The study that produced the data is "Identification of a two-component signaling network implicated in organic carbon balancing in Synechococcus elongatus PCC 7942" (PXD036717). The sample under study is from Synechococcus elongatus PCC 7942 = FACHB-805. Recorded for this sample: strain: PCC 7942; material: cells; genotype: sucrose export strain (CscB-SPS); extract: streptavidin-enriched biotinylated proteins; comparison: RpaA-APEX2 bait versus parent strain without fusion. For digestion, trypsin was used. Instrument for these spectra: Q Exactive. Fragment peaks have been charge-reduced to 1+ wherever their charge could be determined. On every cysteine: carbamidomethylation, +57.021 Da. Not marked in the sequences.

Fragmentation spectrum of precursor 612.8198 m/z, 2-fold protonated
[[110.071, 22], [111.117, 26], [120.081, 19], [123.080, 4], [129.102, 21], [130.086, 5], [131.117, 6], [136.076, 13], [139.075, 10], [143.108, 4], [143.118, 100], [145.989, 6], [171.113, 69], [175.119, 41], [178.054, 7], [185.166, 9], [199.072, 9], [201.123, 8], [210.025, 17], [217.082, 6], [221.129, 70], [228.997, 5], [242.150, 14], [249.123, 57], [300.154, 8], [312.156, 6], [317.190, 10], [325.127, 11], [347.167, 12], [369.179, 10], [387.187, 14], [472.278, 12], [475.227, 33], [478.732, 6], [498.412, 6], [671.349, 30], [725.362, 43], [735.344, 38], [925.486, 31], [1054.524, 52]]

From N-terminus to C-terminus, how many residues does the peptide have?
Number of residues: 11.

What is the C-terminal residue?
Arginine, symbol R.

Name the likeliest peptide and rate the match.
AVESLLHQGDR
Match probability: 0.99

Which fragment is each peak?
- 110.071: imm H
- 143.118: a2
- 171.113: b2
- 175.119: y1
- 199.072: int(ES-H2O)
- 201.123: int(SL)
- 217.082: int(ES)
- 300.154: b3
- 347.167: y3
- 369.179: b4-H2O
- 387.187: b4
- 475.227: y4
- 725.362: y6
- 925.486: y8
- 1054.524: y9